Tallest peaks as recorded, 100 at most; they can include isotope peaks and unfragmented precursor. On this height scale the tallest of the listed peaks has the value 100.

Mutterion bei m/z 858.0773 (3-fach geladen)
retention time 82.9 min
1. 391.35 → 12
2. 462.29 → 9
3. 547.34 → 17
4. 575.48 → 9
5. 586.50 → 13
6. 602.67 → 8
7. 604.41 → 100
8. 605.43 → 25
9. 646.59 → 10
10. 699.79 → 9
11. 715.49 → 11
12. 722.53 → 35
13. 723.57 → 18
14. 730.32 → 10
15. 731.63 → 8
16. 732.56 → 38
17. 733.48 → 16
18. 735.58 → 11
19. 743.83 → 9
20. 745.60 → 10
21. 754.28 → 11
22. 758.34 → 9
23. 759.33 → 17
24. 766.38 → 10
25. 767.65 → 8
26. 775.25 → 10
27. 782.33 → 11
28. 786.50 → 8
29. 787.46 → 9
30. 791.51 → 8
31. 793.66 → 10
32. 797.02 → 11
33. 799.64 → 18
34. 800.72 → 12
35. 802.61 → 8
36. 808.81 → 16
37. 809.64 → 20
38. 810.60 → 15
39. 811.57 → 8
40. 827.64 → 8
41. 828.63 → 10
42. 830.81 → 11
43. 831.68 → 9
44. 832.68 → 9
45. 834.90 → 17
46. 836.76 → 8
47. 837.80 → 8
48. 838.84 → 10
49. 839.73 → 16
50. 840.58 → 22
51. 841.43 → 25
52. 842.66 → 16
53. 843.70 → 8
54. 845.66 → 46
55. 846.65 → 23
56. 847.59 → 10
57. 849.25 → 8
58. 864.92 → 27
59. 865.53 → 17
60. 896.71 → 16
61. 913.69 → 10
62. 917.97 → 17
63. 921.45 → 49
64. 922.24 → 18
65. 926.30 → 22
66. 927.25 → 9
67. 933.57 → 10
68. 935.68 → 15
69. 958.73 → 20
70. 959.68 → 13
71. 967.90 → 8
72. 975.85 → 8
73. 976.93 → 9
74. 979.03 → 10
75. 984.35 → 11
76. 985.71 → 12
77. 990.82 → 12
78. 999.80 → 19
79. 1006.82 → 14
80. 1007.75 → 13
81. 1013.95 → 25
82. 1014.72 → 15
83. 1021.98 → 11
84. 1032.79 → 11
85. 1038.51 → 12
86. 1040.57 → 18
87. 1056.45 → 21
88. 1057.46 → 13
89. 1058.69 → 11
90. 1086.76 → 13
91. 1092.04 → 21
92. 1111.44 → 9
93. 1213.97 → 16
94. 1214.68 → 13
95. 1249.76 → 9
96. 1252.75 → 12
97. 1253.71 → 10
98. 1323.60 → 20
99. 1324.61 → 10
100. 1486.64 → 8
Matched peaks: 547.34 y5+; 604.41 y6+ +G; 732.56 y7+ +Q; 845.66 y8+ +L; 958.73 y9+ +I; 1086.76 y10+ +Q; 1249.76 y11+ +Y; 759.33 y14++ +PVA; 926.30 y17++ +SSC(cam); 999.80 y18++ +F; 1092.04 y20++ +AL; 391.35 b3+ +C(cam)MV; 462.29 b4+ +A; 575.48 b5+ +L; 722.53 b6+ +F; 809.64 b7+ +S; 896.71 b8+ +S; 1252.75 b11+ +C(cam)PV; 1013.95 b18++; 1213.97 b22++; 827.64 y8-H2O+; 791.51 b7-H2O+; 975.85 b17-H2O++; 1056.45 y19++ or b9+; 605.43 y6+ M+1; 723.57 b6+ M+1; 733.48 y7+ M+1; 846.65 y8+ M+1; 959.68 y9+ M+1; 1253.71 b11+ M+1
Sequence: C(cam)MVALFSSC(cam)PVAYQILQGN(deam)GDLK
Match confidence: highly likely
Also possible: none
Mods: carbamidomethylation on C1, carbamidomethylation on C9 and deamidation on N19 | Molecular formula: C112H178N28O35S3 | Explained intensity: 42% | Backbone bonds with an ion: 16 of 22 | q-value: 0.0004 | Species: Mus musculus

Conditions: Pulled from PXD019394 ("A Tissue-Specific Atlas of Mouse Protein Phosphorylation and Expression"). The biological source of the sample is Mus musculus. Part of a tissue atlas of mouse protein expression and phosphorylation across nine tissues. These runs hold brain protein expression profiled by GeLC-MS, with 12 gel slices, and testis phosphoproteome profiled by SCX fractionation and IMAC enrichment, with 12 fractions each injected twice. Recorded for this sample: run type: fraction series; material: brain; extract: whole proteome, in-gel tryptic digest; fraction: 2. The digest was prepared with trypsin. Data were collected with CID fragmentation on LTQ Orbitrap. Fragments were measured at unit resolution, so match them within 0.5 m/z.